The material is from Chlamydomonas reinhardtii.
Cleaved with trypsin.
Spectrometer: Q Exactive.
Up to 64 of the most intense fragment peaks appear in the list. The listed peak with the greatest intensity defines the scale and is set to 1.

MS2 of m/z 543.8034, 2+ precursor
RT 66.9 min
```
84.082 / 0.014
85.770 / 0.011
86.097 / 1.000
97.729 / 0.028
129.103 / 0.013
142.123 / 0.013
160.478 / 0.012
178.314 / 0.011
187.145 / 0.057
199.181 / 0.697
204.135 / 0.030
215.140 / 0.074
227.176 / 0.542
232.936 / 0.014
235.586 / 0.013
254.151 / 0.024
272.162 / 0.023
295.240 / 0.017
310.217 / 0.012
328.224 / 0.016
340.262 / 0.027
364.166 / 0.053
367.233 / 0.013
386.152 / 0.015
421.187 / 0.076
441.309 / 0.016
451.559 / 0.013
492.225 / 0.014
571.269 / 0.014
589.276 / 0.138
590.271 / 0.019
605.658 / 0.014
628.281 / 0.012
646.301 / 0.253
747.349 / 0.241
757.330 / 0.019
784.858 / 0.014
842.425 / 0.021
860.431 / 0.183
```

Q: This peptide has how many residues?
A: Peptide length = 11 residues.

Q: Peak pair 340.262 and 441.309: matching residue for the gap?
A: A residue mass of 101.048, that of threonine (T), matches the observed gap of 101.047.

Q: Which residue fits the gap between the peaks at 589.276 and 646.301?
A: The spacing of 57.025 matches glycine (G), whose residue mass is 57.021.

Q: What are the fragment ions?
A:
- 84.08: imm(K-NH3)
- 86.10: imm(L/I)
- 129.10: y1-H2O+
- 187.15: internal LT-CO
- 199.18: a2+
- 204.14: y2+
- 215.14: internal LT
- 227.18: b2+
- 254.15: internal LTG-H2O
- 272.16: internal LTG
- 328.22: internal LLT
- 340.26: b3+
- 364.17: y3+
- 386.15: internal PAGC[+57.0215]
- 421.19: y4+
- 441.31: b4+
- 492.23: y5+
- 589.28: y6+
- 646.30: y7+
- 747.35: y8+
- 842.43: y9-H2O+
- 860.43: y9+

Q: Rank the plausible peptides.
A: LLLTGPAGC[+57.0215]GK
Conf.: 0.99

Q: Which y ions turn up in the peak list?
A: y2, y3, y4, y5, y6, y7, y8 and y9.

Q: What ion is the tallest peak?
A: The ion imm(L/I) accounts for m/z 86.097: the immonium ion of leucine or isoleucine.